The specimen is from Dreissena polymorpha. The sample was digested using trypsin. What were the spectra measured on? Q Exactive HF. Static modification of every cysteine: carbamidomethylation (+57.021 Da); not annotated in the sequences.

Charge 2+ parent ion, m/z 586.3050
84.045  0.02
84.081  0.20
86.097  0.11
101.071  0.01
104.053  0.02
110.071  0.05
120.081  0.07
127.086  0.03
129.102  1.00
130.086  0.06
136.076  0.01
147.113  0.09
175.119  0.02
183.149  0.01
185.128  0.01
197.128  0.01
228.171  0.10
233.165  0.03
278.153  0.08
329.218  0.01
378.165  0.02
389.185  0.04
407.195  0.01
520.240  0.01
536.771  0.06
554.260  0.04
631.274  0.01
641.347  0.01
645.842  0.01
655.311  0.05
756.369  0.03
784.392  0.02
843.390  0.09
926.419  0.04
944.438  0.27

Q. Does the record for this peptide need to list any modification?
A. Negative.

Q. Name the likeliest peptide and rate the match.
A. VKTSTTFEMK [0.99]

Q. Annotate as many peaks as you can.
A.
- 84.045: imm(E-H2O)
- 84.081: imm(K-NH3)
- 104.053: imm(M)
- 120.081: imm(F)
- 129.102: y1-H2O
- 130.086: y1-NH3
- 147.113: y1
- 228.171: b2
- 278.153: y2
- 329.218: b3
- 378.165: internal-TFE
- 389.185: y3-H2O
- 407.195: y3
- 536.771: y9++
- 554.260: y4
- 655.311: y5
- 843.390: y7
- 926.419: y8-H2O
- 944.438: y8

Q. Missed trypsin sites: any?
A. The number of missed sites is 1: after K2.

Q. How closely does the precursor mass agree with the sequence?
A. Error in ppm: 0.0 (calculated m/z 586.3050).

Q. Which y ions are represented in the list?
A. y1, y2, y3, y4, y5, y7, y8 and y9.

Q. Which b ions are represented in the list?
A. b2 and b3.